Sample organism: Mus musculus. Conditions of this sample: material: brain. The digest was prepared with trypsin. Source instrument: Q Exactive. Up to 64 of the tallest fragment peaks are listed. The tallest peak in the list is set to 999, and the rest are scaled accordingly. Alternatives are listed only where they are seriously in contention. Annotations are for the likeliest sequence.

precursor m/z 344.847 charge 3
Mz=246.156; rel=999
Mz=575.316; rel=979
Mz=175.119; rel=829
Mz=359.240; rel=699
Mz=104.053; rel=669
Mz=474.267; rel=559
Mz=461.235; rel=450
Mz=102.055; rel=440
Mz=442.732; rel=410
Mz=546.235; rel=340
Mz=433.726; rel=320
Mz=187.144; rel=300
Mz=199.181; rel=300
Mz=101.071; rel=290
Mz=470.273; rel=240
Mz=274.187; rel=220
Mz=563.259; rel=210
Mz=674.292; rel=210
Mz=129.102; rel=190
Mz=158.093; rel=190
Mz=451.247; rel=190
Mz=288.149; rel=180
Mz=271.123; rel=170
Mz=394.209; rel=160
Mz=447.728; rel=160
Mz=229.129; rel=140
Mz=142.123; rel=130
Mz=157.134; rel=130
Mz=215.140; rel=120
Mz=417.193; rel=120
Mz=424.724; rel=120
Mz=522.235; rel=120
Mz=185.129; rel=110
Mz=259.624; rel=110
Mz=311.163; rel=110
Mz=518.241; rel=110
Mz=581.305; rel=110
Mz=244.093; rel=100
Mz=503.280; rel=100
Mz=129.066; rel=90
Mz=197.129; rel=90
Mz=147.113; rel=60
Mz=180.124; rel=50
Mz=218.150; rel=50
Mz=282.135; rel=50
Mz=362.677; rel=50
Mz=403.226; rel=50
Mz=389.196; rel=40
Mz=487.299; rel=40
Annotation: {"imm Q": 101.071, "imm E": 102.055, "imm M": 104.053, "LA-CO internal": 157.134, "y1-NH3": 158.093, "y1": 175.119, "y3(2+)": 180.124, "LA internal": 185.129, "y2-NH3": 229.129, "y2": 246.156, "b2-NH3": 271.123, "b2": 288.149, "y3": 359.240, "a3": 389.196, "b3": 417.193, "y7-NH3(2+)": 442.732, "y7(2+)": 451.247, "y4-NH3": 470.273, "y4": 487.299, "a4": 518.241, "b4": 546.235, "b5": 674.292}
Assignment: MREEQLAR (prob. 99%)
Mods: none | Chemical formula: C41H73N15O14S | Explained intensity: 55% | Bond coverage: 7 of 7 | Protein's organism: Mus musculus